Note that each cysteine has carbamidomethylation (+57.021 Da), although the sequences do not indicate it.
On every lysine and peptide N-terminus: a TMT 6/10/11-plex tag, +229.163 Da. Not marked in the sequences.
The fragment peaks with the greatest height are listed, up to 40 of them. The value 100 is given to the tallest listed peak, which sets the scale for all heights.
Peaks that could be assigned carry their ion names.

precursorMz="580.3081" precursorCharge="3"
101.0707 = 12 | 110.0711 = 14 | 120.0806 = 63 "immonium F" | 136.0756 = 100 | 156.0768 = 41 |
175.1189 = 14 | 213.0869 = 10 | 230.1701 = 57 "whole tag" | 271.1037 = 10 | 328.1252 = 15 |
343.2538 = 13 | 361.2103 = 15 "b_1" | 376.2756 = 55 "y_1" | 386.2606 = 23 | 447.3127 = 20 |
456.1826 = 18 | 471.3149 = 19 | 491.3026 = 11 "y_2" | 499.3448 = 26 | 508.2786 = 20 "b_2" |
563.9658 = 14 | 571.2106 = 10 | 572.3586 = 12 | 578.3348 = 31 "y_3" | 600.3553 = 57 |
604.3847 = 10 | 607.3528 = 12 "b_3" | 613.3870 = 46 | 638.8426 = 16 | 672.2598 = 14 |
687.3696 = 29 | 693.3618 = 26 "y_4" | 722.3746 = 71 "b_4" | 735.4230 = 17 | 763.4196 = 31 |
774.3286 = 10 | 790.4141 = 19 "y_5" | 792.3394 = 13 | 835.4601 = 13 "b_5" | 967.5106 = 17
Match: MFVDLNPDSDK - near certain, 99%
Mods: only the fixed ones
Calculated monoisotopic mass: 1737.9013 Da
Precursor error: +0.7 ppm
Matched intensity: 38%
Bond coverage: 10 of 10
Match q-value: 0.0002
Precursor neutral mass: 1737.902 Da
Stretches of unproven order: none

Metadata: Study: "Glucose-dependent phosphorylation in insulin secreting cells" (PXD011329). The biological source of the sample is Rattus norvegicus. Sample details: strain: INS-1E; material: cell lysate; medium: Krebs-Ringer bicarbonate HEPES buffer; multiplexed conditions: high glucose 16.7 mM and low glucose 2.5 mM at 5, 30 and 60 min. Digest: trypsin. MS/MS acquired on LTQ Orbitrap Elite.